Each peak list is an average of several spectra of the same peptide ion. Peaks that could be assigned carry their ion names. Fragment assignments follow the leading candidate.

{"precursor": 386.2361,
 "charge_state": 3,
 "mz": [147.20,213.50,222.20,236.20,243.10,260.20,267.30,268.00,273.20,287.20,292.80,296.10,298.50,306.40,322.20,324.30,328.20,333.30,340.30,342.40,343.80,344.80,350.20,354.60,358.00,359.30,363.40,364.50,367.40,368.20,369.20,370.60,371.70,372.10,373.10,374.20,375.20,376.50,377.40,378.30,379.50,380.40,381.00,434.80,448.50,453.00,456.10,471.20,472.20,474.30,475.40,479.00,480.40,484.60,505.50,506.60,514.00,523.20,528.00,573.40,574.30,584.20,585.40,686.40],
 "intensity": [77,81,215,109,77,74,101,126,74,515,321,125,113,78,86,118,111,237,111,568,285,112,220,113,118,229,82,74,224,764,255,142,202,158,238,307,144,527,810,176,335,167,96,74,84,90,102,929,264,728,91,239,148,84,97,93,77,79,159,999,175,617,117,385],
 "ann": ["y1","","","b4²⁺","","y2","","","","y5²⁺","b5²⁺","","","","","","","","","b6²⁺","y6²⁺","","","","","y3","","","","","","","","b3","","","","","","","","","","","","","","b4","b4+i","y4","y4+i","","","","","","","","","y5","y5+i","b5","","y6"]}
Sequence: KNEVLVDVLK - near certain, 99%
PTMs: none; Chemical formula: C52H93N13O16; Monoisotopic mass: 1155.6863 Da; Intensity explained: 44%; Protein match: Uncharacterized calcium-binding protein C613.03 (SPCC613.03, O74903); Organism: Schizosaccharomyces pombe

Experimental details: This one is from Schizosaccharomyces pombe. Which fragmentation method? CID. MS2 resolution: low (0.5 m/z tolerance).